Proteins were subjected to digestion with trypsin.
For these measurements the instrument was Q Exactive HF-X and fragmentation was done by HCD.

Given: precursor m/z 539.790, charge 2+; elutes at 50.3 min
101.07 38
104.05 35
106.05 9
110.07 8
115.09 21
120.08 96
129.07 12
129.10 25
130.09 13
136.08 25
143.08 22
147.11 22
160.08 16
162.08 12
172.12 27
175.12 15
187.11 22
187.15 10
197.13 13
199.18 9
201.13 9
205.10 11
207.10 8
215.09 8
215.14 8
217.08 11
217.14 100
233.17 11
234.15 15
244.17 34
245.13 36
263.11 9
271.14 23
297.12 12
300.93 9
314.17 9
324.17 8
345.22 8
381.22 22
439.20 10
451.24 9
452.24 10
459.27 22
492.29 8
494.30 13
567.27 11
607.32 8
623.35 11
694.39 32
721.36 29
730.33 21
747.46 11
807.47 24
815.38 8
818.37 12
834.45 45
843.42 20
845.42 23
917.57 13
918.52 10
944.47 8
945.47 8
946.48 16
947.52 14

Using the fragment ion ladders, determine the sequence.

Precursor: m/z 539.790; charge: 2+; neutral mass: 1077.565 Da.

y ladder from the C-terminus, baseline water + proton = 19.018:
y1 147.11: +128.09 = K
y2 244.17: +97.06 = P
y3 345.22: +101.05 = T
y4 492.29: +147.07 = F
y5 607.32: +115.03 = D
y6 721.36: +114.04 = N
y7 834.45: +113.09 = L/I
y8 947.52: +113.07 = L/I
How far from the last y ion to MH+? 131.05 = M

Peptide: MLINDFTPK | calculated mass: 1077.553 Da. Caveat: nothing in these steps tells L from I.

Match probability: 99%
Identified fragments: {"y1": 147.11, "y2": 244.17, "y3": 345.22, "y4": 492.29, "y5": 607.32, "y6": 721.36, "y7": 834.45, "y8": 947.52, "b2": 245.13, "y1-H2O": 129.10, "y1-NH3": 130.09, "a2": 217.14, "Imm-M": 104.05, "Imm-F": 120.08}
Likely interfering peptide: AAQLAEIFSK (2+, m/z 539.31): b2 143.08, y2 234.15, b3 271.14, y3 381.22, y4 494.30, y5 623.35, y6 694.39, y7 807.47